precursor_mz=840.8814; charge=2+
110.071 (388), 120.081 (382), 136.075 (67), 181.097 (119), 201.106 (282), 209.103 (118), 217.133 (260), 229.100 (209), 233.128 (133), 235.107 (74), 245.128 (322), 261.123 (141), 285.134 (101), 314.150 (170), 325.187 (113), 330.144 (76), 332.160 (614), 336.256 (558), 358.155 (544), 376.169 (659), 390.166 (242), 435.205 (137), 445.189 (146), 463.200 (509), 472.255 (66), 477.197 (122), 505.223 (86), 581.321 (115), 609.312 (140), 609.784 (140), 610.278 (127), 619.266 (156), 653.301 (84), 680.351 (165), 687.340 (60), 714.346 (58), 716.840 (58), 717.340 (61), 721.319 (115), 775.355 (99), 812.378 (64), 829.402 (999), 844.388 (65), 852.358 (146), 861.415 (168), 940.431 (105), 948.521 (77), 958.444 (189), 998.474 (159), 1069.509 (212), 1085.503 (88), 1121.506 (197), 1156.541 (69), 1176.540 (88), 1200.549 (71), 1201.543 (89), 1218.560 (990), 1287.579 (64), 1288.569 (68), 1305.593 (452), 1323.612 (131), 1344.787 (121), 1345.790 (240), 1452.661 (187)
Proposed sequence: MPFSPYEPLNFHAM 99%
Modified residues: none
Elemental formula: C79H109N17O20S2
Error: +0.4 ppm
Share of listed intensity explained: 82%
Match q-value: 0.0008
Precursor neutral mass: 1679.748 Da
Identified fragments: [(110.071, "imm H"), (120.081, "imm F"), (136.075, "imm Y"), (201.106, "a2+"), (209.103, "internal HA"), (217.133, "internal PF-CO"), (229.100, "b2+"), (233.128, "internal PY-CO"), (235.107, "internal FS"), (245.128, "internal PF"), (261.123, "internal PY"), (285.134, "internal FH"), (314.150, "internal PFS-H2O"), (325.187, "internal PLN"), (332.160, "internal PFS"), (358.155, "y3+"), (376.169, "b3+"), (390.166, "internal PYE"), (435.205, "a4+"), (445.189, "b4-H2O+"), (463.200, "b4+"), (472.255, "internal PLNF"), (477.197, "internal SPYE"), (505.223, "y4+"), (609.312, "internal PLNFH"), (609.784, "y10++"), (619.266, "y5+"), (653.301, "y11++"), (680.351, "internal PLNFHA"), (714.346, "internal PYEPLN"), (721.319, "internal PFSPYE"), (775.355, "y13++"), (812.378, "y7-NH3+"), (829.402, "y7+"), (852.358, "b7+"), (940.431, "y8-H2O+"), (958.444, "y8+"), (1121.506, "y9+"), (1176.540, "b10+"), (1200.549, "y10-H2O+"), (1201.543, "y10-NH3+"), (1218.560, "y10+"), (1287.579, "y11-H2O+"), (1288.569, "y11-NH3+"), (1305.593, "y11+"), (1323.612, "b11+"), (1452.661, "y12+")]

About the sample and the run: The sample derives from Homo sapiens. Experimental condition: extract: HLA-I bound peptides (immunoprecipitation). Digestion: none; peptides measured without protease treatment. Tandem mass spectra were obtained on Orbitrap Fusion Lumos by means of HCD fragmentation.